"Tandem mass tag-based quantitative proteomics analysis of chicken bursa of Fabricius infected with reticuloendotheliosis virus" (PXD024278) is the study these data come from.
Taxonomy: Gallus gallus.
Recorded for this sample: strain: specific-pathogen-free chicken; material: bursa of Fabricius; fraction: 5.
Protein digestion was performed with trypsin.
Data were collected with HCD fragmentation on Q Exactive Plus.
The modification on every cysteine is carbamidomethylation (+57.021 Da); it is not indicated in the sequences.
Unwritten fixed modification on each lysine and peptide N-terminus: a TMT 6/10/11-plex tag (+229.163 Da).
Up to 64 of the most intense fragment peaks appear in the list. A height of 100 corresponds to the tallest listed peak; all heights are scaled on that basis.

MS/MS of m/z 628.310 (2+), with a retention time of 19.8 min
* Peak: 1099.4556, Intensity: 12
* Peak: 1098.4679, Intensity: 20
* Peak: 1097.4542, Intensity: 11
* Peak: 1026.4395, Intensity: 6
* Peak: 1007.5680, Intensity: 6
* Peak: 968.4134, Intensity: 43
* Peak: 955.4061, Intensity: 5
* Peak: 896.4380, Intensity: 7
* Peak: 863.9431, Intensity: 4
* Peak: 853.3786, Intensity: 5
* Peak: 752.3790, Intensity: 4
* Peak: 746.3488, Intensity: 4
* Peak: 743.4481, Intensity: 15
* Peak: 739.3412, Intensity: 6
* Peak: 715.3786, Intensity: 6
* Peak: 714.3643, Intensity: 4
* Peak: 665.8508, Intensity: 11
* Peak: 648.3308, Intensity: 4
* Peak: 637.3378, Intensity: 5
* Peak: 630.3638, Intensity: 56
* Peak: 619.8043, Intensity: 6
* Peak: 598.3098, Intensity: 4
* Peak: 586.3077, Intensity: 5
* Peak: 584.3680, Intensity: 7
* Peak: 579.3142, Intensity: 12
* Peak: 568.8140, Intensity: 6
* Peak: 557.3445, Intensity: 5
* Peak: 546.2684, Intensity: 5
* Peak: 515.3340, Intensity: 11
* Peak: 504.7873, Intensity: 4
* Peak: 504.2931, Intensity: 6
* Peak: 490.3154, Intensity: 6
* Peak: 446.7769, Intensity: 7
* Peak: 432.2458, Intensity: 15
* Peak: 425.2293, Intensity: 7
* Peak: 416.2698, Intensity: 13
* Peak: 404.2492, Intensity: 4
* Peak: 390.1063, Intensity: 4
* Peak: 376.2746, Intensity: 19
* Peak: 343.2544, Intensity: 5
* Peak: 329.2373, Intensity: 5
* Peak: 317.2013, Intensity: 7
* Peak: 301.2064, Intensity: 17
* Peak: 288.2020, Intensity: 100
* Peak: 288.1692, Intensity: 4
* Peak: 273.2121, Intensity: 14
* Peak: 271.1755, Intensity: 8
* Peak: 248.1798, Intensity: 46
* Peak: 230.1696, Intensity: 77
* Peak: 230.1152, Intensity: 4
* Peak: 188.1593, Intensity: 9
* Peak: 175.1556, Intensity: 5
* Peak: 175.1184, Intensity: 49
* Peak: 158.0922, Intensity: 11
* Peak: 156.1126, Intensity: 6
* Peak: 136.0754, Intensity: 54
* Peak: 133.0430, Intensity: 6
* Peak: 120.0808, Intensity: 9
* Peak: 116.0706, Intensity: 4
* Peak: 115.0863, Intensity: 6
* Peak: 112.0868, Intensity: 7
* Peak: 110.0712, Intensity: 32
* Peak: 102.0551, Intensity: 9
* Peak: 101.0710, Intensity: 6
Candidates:
#1 AMFCNDLR - 99%
Formula: C50[13C]4H87N14[15N]O15S2; Calculated mass: 1254.6052 Da; Share of listed intensity explained: 44%; Cleavages seen: 7 of 7
Assigned peaks:
- 112.0868: R-NH3 immonium
- 120.0808: F immonium
- 133.0430: C(cam) immonium
- 158.0922: y1-NH3
- 175.1184: y1
- 230.1696: cleaved tag
- 271.1755: y2-NH3
- 273.2121: a1
- 288.2020: y2
- 301.2064: b1
- 390.1063: internal CND
- 404.2492: a2
- 432.2458: b2
- 579.3142: b3
- 739.3412: b4
- 853.3786: b5
- 955.4061: y7
- 968.4134: b6